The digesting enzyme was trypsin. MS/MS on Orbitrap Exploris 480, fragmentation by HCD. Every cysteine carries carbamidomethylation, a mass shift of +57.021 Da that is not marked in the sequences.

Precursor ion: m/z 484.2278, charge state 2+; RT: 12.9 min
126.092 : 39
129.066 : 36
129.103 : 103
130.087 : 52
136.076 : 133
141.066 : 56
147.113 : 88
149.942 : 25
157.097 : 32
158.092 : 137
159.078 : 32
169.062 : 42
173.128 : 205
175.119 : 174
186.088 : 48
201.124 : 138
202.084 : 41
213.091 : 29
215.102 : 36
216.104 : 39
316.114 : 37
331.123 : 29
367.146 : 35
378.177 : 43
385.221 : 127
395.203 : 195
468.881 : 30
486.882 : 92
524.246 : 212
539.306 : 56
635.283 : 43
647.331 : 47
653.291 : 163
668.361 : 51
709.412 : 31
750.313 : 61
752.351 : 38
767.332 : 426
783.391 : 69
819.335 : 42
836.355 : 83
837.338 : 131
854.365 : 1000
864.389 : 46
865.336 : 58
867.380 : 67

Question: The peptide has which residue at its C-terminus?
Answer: R (arginine).

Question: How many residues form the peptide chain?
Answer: 8 residues in total.

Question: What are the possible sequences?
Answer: {"ISNEEGYR": "high"}

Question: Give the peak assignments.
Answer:
175.12,y1
395.20,y3
524.25,y4
653.29,y5
767.33,y6
854.37,y7
201.12,b2
158.09,y1-NH3
378.18,y3-NH3
635.28,y5-H2O
750.31,y6-NH3
836.36,y7-H2O
837.34,y7-NH3
173.13,a2
202.08,internal-SN
316.11,internal-EEG
331.12,internal-SNE
136.08,immonium Y

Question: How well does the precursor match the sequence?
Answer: The m/z should be 484.2276 in theory, so the error is +0.4 ppm.

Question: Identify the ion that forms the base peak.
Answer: m/z 854.365 is labelled y7, which refers to the last 7 residues (SNEEGYR), charge 1+.

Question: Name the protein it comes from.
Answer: Dipeptidyl peptidase 4 (DPP4, P27487), residues 375 to 382.